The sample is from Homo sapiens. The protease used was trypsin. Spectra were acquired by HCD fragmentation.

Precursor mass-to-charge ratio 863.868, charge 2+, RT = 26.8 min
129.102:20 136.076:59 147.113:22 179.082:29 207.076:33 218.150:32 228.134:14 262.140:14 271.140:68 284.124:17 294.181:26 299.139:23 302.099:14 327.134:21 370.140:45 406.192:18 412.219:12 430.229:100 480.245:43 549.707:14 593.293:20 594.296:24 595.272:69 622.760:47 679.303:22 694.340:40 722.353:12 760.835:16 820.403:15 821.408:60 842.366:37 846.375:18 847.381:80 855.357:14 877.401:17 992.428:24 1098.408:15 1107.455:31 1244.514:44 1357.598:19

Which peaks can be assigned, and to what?
y1 (147.113), y2 (262.140), y4 (406.192), y8 (877.401), y9 (992.428), y10 (1107.455), y11 (1244.514), y11^2+ (622.760), y12 (1357.598), y12^2+ (679.303), y13^2+ (760.835), b1 (207.076), b2 (370.140), y1-18 (129.102), a1 (179.082), precursor-17^2+ (855.357), imm. Y (136.076)

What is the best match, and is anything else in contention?
[Carbamyl]-YYLHDDREGEGSDK [very strong]

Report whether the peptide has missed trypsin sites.
1; cleavage was missed after R7.

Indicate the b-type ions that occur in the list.
b1 and b2.

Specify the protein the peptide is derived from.
Thyroid hormone receptor-associated protein 3 (THRAP3, Q9Y2W1), residues 880 to 893.